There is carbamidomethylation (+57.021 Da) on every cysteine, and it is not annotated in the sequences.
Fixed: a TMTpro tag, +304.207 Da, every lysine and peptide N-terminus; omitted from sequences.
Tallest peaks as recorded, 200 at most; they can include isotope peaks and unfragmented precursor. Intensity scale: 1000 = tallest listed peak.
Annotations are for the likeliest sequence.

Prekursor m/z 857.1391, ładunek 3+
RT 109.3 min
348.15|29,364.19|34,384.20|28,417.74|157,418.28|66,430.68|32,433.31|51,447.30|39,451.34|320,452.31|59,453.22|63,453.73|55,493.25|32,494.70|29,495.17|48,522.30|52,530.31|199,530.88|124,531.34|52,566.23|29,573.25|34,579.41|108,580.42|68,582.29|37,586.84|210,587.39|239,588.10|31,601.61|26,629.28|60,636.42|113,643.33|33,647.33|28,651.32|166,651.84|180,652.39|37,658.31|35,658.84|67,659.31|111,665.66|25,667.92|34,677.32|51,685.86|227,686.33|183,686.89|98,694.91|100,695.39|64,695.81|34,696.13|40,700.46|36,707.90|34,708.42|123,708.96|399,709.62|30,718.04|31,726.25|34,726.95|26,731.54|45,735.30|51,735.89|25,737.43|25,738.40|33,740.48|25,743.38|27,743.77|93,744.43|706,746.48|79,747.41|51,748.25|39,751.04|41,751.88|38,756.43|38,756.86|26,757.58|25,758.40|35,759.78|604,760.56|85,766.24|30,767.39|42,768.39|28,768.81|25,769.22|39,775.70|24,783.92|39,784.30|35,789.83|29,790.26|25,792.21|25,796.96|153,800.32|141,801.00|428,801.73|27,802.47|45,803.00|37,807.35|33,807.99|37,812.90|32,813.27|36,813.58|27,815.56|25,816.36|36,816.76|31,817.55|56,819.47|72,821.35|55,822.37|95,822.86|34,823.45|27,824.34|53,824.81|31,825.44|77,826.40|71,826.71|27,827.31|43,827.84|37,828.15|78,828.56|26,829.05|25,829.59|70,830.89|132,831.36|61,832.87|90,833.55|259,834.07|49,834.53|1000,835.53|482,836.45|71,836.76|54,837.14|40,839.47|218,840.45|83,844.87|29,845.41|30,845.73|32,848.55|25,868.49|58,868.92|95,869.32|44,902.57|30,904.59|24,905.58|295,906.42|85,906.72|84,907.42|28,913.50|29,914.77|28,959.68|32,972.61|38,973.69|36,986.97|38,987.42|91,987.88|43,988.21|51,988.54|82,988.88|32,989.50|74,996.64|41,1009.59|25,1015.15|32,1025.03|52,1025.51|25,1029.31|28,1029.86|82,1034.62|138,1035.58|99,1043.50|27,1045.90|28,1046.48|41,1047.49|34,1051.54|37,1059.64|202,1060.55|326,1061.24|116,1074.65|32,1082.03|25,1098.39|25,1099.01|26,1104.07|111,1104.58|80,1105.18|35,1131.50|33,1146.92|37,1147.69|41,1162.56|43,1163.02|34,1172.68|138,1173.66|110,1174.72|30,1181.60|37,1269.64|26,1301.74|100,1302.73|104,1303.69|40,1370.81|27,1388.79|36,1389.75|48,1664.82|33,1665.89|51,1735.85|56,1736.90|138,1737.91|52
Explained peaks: 451.34 is y1 +K | 522.30 is y2 +A | 579.41 is y3 +G | 636.42 is y4 +G | 737.43 is y5 +T | 834.53 is y6 +P | 417.74 is y6^2 | 905.58 is y7 +A | 1034.62 is y8 +E | 1181.60 is y9 +F | 647.33 is b3 +VQD | 746.48 is b4 +V | 1059.64 is b7 +LEA | 530.31 is b7^2 | 1172.68 is b8 +L | 586.84 is b8^2 | 1301.74 is b9 +E | 651.84 is b9^2 | 1388.79 is b10 +S | 694.91 is b10^2 | 1664.82 is b12 +FE | 832.87 is b12^2 | 1735.85 is b13 +A | 868.92 is b13^2 | 1060.55 is b18^2 | 685.86 is b10-H2O^2 | 759.78 is b11-H2O^2 | 452.31 is y1+i | 835.53 is y6+i | 906.42 is y7+i | 1035.58 is y8+i | 1173.66 is b8+i
Possible identities:
1) VQDVLEALESFEAPTGGAK (99%)
Theoretical neutral mass: 2568.3932 Da
Backbone bonds with an ion: 14 of 18
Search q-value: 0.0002
Protein: Putative M protein (KY5_5515c, A0A291QGF4)
Protein's organism: Streptomyces formicae

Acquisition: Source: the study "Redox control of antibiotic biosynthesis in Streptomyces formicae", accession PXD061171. The material is from Streptomyces formicae. Conditions of this sample: material: whole-cell biomass; medium: SFM agar; time: 5 days growth. The peptides result from digestion with trypsin. The instrument in this experiment was Orbitrap Eclipse; ions were fragmented by CID. Expect fragment mass errors of up to 0.5 m/z.